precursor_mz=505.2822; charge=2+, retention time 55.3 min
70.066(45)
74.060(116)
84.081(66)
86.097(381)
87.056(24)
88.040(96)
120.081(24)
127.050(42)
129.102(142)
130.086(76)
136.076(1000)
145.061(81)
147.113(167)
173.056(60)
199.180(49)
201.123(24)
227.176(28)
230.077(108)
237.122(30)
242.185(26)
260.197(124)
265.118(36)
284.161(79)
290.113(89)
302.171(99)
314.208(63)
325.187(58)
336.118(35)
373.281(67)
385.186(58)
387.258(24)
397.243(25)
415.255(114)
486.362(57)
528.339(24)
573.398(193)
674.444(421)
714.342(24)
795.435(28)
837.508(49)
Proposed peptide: DGYTSLLIK
Posterior probability: 99%
Other possibilities: none
PTMs: none; Chemical formula: C46H76N10O15; Matched intensity: 87%; Cleavages seen: 7 of 8; From protein: 5'-nucleotidase (SMACR_07294, A0A8S8ZNS7); Location: 480-488; Protein's organism: Sordaria macrospora; Measured neutral mass: 1008.550 Da
Peak identities:
70.066(45) "unassigned"
74.060(116) "immonium T"
84.081(66) "immonium K-NH3"
86.097(381) "immonium L/I"
87.056(24) "unassigned"
88.040(96) "a(1)"
120.081(24) "unassigned"
127.050(42) "unassigned"
129.102(142) "y(1)-H2O"
130.086(76) "y(1)-NH3"
136.076(1000) "immonium Y"
145.061(81) "a(2)"
147.113(167) "y(1)"
173.056(60) "b(2)"
199.180(49) "internal LL-CO"
201.123(24) "internal SL"
227.176(28) "internal LL"
230.077(108) "unassigned"
237.122(30) "internal YT-CO"
242.185(26) "y(2)-H2O"
260.197(124) "y(2)"
265.118(36) "internal YT"
284.161(79) "internal TSL-H2O"
290.113(89) "unassigned"
302.171(99) "internal TSL"
314.208(63) "internal SLL"
325.187(58) "unassigned"
336.118(35) "b(3)"
373.281(67) "y(3)"
385.186(58) "unassigned"
387.258(24) "unassigned"
397.243(25) "unassigned"
415.255(114) "internal TSLL"
486.362(57) "y(4)"
528.339(24) "unassigned"
573.398(193) "y(5)"
674.444(421) "y(6)"
714.342(24) "unassigned"
795.435(28) "unassigned"
837.508(49) "y(7)"

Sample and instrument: Sample source (organism): Sordaria macrospora. Recorded for this sample: strain: R19027 (wild type); genotype: wild type; genome: PRJNA391581; material: mycelium; time: 7 days; medium: BMM liquid medium; method: trypsin digestion, pH 8. The digestion used trypsin.